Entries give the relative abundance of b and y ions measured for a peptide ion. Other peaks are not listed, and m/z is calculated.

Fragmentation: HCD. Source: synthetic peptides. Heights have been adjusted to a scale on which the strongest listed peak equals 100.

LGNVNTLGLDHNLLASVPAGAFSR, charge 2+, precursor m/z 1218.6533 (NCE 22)
175.119=8 (y1)
262.151=5 (y2)
409.219=6 (y3)
498.267=7 (b5)
537.278=5 (y5)
705.368=100 (y7)
712.399=5 (b7)
804.436=11 (y8)
882.504=5 (b9)
891.468=22 (y9)
962.505=22 (y10)
997.531=15 (b10)
1027.045=10 (y20++)
1075.589=11 (y11)
1076.579=7 (y21++)
1133.601=8 (y22++)
1134.590=14 (b11)
1188.674=10 (y12)
1248.633=8 (b12)
1302.716=12 (y13)
1361.717=9 (b13)
1439.775=22 (y14)
1474.801=11 (b14)
1545.838=9 (b15)
1554.802=13 (y15)
1724.908=12 (y17)
1731.939=20 (b17)

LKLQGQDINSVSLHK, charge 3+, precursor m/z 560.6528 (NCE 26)
147.113=7 (y1)
242.186=20 (b2)
284.172=11 (y2)
334.708=2 (b6++)
335.698=5 (y6++)
355.270=6 (b3)
392.222=21 (b7++)
392.719=21 (y7++)
397.256=2 (y3)
449.261=11 (y8++)
483.329=9 (b4)
484.288=31 (y4)
505.785=6 (b9++)
506.775=2 (y9++)
549.301=14 (b10++)
583.356=19 (y5)
599.315=14 (y11++)
663.344=13 (y12++)
670.388=38 (y6)
719.886=49 (y13++)
767.423=20 (b14++)
783.436=58 (b7)
783.934=9 (y14++)
784.431=100 (y7)
896.520=13 (b8)
897.515=10 (y8)
1010.563=3 (b9)
1012.542=7 (y9)
1197.622=5 (y11)

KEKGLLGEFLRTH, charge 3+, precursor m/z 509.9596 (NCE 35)
156.077=48 (y1)
207.116=2 (y3++)
257.124=12 (y2)
258.145=12 (b2)
263.658=6 (y4++)
278.676=1 (b5++)
335.218=5 (b6++)
337.193=35 (y5++)
363.729=2 (b7++)
386.240=7 (b3)
401.714=7 (y6++)
413.226=36 (y3)
428.250=11 (b8++)
430.225=24 (y7++)
443.261=4 (b4)
486.767=14 (y8++)
526.310=61 (y4)
543.309=2 (y9++)
556.345=21 (b5)
571.819=10 (y10++)
635.867=39 (y11++)
636.377=32 (b11++)
669.429=9 (b6)
673.378=76 (y5)
686.901=4 (b12++)
700.388=19 (y12++)
726.451=8 (b7)
802.421=23 (y6)
855.493=12 (b8)
859.442=100 (y7)
972.526=22 (y8)
1002.562=3 (b9)
1085.610=4 (y9)
1142.632=14 (y10)

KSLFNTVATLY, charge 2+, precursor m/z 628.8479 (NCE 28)
182.081=67 (y1)
216.134=1 (b2)
295.165=42 (y2)
329.218=2 (b3)
346.192=3 (b6++)
395.727=12 (b7++)
396.213=6 (y3)
431.245=10 (b8++)
467.250=4 (y4)
476.287=6 (b4)
481.769=20 (b9++)
538.311=3 (b10++)
566.318=1 (y5)
590.330=3 (b5)
691.377=14 (b6)
790.446=27 (b7)
861.483=38 (b8)
962.531=100 (b9)
1041.562=1 (y9)
1075.615=43 (b10)

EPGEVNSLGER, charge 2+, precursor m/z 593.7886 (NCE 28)
175.119=13 (y1)
304.162=4 (y2)
361.183=35 (y3)
474.267=13 (y4)
480.741=3 (y9++)
529.267=14 (y10++)
561.299=82 (y5)
675.342=100 (y6)
774.410=58 (y7)
903.453=3 (y8)
960.474=17 (y9)

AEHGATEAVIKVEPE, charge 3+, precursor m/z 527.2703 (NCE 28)
148.060=34 (y1)
201.087=4 (b2)
245.113=100 (y2)
284.130=2 (b6++)
338.146=7 (b3)
348.651=13 (b7++)
357.705=9 (y6++)
374.156=4 (y3)
384.170=24 (b8++)
395.167=3 (b4)
407.239=6 (y7++)
433.704=7 (b9++)
466.204=10 (b5)
473.224=1 (y4)
490.246=2 (b10++)
554.293=4 (b11++)
567.252=13 (b6)
601.319=36 (y5)
603.828=18 (b12++)
668.349=70 (b13++)
696.295=33 (b7)
714.403=69 (y6)
716.875=7 (b14++)
767.332=85 (b8)
813.472=14 (y7)
866.400=31 (b9)
884.509=6 (y8)
979.484=16 (b10)
1107.579=1 (b11)

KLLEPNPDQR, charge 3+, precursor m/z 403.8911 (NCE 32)
175.119=14 (y1)
242.186=3 (b2)
258.132=32 (y4++)
303.178=100 (y2)
355.270=15 (b3)
363.680=1 (y6++)
418.204=21 (y3)
454.248=1 (b8++)
484.313=21 (b4)
515.257=58 (y4)
581.366=6 (b5)
629.300=3 (y5)
695.409=2 (b6)
726.353=1 (y6)